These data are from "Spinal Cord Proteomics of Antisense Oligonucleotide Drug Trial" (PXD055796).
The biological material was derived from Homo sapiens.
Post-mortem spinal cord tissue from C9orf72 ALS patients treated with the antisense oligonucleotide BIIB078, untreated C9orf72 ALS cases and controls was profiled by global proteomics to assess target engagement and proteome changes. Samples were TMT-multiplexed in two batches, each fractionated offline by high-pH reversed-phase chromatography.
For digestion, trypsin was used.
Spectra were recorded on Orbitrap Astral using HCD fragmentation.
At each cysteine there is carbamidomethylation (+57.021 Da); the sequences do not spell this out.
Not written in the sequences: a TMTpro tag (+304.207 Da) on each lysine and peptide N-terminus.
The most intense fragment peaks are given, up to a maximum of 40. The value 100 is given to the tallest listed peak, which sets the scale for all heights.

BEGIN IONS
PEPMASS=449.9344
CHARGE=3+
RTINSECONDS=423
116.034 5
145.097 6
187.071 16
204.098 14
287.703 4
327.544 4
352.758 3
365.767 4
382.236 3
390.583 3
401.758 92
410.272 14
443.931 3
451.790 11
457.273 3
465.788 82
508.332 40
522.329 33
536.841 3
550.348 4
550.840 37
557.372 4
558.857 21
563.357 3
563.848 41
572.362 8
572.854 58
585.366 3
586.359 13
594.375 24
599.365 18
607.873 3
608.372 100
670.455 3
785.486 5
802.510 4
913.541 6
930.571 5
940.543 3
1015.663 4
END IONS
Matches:
  LRLDQLTAN (0.99)
Modifications: only the fixed ones; Theoretical neutral mass: 1346.7843 Da; Precursor error: -2.1 ppm; Cleavages seen: 6 of 8; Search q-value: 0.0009; From protein: Glial fibrillary acidic protein (GFAP, P14136); Protein positions: 125-133; Observed mass: 1346.781 Da; Stretches of unproven order: L1-R2, L3-D4
Annotated peaks: 608.37: b8 2+, 401.76: b4 2+, 465.79: b5 2+, 572.85: b7 2+, 563.85: b7-H2O 2+, 522.33: b6 2+, 599.37: b8-H2O 2+, 187.07: y2-NH3, 204.10: y2, 913.54: b5-NH3, 116.03: y1-NH3, 785.49: b4-NH3, 930.57: b5, 287.70: b2 2+, 557.37: b2-NH3, 802.51: b4, 457.27: b5-NH3 2+, 443.93: precursor-H2O 3+, 670.46: b3-NH3